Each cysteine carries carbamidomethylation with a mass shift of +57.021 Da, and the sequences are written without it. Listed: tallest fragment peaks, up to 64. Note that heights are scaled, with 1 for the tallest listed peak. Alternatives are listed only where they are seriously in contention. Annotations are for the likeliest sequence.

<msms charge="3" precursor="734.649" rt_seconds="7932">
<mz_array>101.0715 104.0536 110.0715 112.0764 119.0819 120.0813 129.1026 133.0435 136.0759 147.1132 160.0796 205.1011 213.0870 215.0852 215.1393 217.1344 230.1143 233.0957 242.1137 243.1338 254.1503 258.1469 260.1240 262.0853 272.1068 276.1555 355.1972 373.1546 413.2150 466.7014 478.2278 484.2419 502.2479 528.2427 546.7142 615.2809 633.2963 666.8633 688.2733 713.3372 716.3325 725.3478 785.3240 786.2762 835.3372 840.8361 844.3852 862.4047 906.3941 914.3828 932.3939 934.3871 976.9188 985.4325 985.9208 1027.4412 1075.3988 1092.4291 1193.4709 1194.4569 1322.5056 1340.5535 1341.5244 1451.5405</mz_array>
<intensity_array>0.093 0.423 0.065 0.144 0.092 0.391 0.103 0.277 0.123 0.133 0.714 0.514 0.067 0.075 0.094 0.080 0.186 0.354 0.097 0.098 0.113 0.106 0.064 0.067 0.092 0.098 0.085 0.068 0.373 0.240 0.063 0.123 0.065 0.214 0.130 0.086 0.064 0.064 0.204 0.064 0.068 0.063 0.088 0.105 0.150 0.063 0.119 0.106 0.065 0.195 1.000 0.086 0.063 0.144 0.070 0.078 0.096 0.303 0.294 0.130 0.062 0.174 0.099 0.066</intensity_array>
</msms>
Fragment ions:
* 147.11 = y1 +K
* 276.16 = y2 +E
* 413.22 = y3 +H
* 528.24 = y4 +N(deam)
* 688.27 = y5 +C
* 835.34 = y6 +F
* 932.39 = y7 +P
* 466.70 = y7++
* 1092.43 = y8 +C
* 546.71 = y8++
* 1193.47 = y9 +T
* 1340.55 = y10 +F
* 785.32 = y12++ +TQ
* 906.39 = y14++ +LE
* 985.43 = y16++ +GT
* 233.10 = b2 +MT
* 633.30 = b6
* 862.40 = b8 +TQ
* 129.10 = y1-H2O
* 258.15 = y2-H2O
* 914.38 = y7-H2O
* 1075.40 = y8-NH3
* 840.84 = y13-H2O++
* 976.92 = y16-NH3++
* 1027.44 = y17-NH3++
* 215.09 = b2-H2O
* 272.11 = b3-H2O
* 373.15 = b4-H2O
* 615.28 = b6-H2O
* 716.33 = b7-H2O
* 844.39 = b8-H2O
* 205.10 = a2
* 215.14 = internal-TL
* 230.11 = internal-TQ
* 242.11 = internal-TGT-H2O
* 243.13 = internal-LE
* 260.12 = internal-TGT
* 262.09 = internal-TC
* 478.23 = internal-TQFT
* 101.07 = imm Q
* 104.05 = imm M
* 110.07 = imm H
* 120.08 = imm F
* 133.04 = imm C(cam)
Top hit: MTGTLETQFTCPFCN(deam)HEK
Probability: 0.99
Theoretical neutral mass: 2200.9228 Da
Bond coverage: 13 of 17
Source protein: Transcription elongation factor 1 homolog (ELOF1, P60002)
Residues: 16-33
Organism: Homo sapiens
Order taken from the database: M1-T2, G3-T4, L5-E6, T7-Q8

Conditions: The analysed material came from Homo sapiens. Sample conditions: material: colorectal tissue, microdissected cells (FFPE); clinical group: adenoma. Proteolysis was carried out with trypsin. Method used for fragmentation: HCD.